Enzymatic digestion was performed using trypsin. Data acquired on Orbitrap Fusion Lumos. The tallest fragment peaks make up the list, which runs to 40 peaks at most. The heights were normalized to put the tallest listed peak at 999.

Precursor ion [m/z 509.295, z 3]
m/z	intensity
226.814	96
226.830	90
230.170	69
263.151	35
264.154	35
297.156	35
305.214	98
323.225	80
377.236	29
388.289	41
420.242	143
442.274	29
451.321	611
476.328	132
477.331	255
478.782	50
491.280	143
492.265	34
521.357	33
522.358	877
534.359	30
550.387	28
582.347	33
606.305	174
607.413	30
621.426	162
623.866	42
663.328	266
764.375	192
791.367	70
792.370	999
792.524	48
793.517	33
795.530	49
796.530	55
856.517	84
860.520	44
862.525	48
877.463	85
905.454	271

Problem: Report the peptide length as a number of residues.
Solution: The peptide is 9 residues long.

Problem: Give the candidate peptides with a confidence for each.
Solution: (+304.21)-DAN(+0.98)GELVAK(+304.21) [firm, 99%]

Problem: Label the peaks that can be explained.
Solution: b5 at 792.37, y2 at 522.36, y1 at 451.32, b6 at 905.45, b4 at 663.33, a5 at 764.38, b3 at 606.31, y3 at 621.43, b1 at 420.24, b2 at 491.28, tag ion at 305.21, a6 at 877.46